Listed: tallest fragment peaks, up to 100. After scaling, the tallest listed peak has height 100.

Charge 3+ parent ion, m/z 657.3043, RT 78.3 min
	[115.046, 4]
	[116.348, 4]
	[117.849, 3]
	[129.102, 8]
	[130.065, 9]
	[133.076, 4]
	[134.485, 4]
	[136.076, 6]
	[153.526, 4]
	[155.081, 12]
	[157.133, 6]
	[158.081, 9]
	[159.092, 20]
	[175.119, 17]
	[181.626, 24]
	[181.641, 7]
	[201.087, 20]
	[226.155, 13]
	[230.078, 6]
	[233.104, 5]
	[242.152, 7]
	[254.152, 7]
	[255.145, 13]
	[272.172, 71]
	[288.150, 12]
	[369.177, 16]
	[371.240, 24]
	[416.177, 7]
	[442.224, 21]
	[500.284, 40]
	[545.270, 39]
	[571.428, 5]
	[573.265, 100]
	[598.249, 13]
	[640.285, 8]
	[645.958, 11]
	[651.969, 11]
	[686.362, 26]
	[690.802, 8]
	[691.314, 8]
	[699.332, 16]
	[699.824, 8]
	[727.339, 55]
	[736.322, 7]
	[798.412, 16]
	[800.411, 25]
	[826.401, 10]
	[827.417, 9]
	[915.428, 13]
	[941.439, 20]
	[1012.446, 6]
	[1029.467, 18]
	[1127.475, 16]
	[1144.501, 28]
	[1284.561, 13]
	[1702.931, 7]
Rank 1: RMPGMPGVDNDNWEVPR
Est. probability: 99%
Modifications: none
Elemental formula: C83H128N26O26S2
Explained intensity: 75%
Bonds covered: 13 of 16
Precursor neutral mass: 1968.891 Da
Residues whose order the peaks leave open: R1-M2, P3-G4, P6-G7
Ions assigned: 155.081 = int. PG | 159.092 = imm(W) | 175.119 = y1 | 230.078 = int. DN | 254.152 = int. PGV | 255.145 = y2-NH3 | 272.172 = y2 | 288.150 = b2 | 369.177 = int. PGVD | 371.240 = y3 | 442.224 = b4 | 500.284 = y4 | 545.270 = a5 | 573.265 = b5 | 598.249 = int. PGVDND | 686.362 = y5 | 699.332 = y12^2 | 727.339 = b7 | 798.412 = a8 | 800.411 = y6 | 826.401 = b8 | 915.428 = y7 | 941.439 = b9 | 1012.446 = y8-NH3 | 1029.467 = y8 | 1127.475 = y9-NH3 | 1144.501 = y9 | 1284.561 = b12

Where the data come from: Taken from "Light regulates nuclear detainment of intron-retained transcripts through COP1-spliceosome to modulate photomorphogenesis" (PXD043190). Species: Arabidopsis thaliana. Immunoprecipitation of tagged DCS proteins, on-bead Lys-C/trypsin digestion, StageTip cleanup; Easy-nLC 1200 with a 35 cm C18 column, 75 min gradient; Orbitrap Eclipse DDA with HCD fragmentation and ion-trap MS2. Sample conditions: genotype: DCS3 overexpression (HA tag); treatment: immunoprecipitation bait DCS3 (HA tag). The proteins were cleaved with trypsin. Fragmentation mode: HCD.